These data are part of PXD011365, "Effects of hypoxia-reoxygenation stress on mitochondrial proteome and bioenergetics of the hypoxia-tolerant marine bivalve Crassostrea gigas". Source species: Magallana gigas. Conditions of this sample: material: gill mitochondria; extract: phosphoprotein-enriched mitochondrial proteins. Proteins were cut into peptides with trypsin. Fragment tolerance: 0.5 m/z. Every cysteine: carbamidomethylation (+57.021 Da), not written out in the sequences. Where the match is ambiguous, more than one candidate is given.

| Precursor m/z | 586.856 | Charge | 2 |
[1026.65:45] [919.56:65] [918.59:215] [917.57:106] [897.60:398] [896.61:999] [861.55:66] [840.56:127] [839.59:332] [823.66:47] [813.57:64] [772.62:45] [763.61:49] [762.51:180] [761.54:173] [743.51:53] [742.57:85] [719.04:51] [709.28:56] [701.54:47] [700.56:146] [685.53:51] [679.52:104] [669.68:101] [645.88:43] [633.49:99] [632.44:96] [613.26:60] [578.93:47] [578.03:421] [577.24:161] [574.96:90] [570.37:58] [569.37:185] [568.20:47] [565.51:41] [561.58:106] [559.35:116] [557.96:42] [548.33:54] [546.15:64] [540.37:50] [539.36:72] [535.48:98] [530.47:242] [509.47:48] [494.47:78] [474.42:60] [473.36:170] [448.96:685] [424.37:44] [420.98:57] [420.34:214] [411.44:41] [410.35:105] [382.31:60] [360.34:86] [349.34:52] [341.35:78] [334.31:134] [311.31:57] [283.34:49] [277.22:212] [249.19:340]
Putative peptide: LYGPGVIINVK
Match probability: 99%
Chemical formula: C56H93N13O14 | Calculated monoisotopic mass: 1171.6965 Da | Matched intensity: 63% | Observed mass: 1171.697 Da
Ions assigned:
[1026.65:45] [b10] [919.56:65] [?] [918.59:215] [?] [917.57:106] [?] [897.60:398] [y9 M+1] [896.61:999] [y9] [861.55:66] [?] [840.56:127] [y8 M+1] [839.59:332] [y8] [823.66:47] [?] [813.57:64] [b8] [772.62:45] [?] [763.61:49] [?] [762.51:180] [?] [761.54:173] [?] [743.51:53] [y7 M+1] [742.57:85] [y7] [719.04:51] [?] [709.28:56] [?] [701.54:47] [b7 M+1] [700.56:146] [b7] [685.53:51] [y6] [679.52:104] [?] [669.68:101] [?] [645.88:43] [?] [633.49:99] [?] [632.44:96] [?] [613.26:60] [?] [578.93:47] [?] [578.03:421] [prec-H2O++] [577.24:161] [?] [574.96:90] [?] [570.37:58] [b6-H2O M+1] [569.37:185] [b6-H2O] [568.20:47] [?] [565.51:41] [?] [561.58:106] [?] [559.35:116] [a6] [557.96:42] [?] [548.33:54] [?] [546.15:64] [?] [540.37:50] [?] [539.36:72] [?] [535.48:98] [?] [530.47:242] [y10++] [509.47:48] [?] [494.47:78] [?] [474.42:60] [y4 M+1] [473.36:170] [y4] [448.96:685] [y9++] [424.37:44] [?] [420.98:57] [?] [420.34:214] [y8++] [411.44:41] [?] [410.35:105] [?] [382.31:60] [?] [360.34:86] [y3] [349.34:52] [?] [341.35:78] [?] [334.31:134] [b3] [311.31:57] [?] [283.34:49] [?] [277.22:212] [b2] [249.19:340] [a2]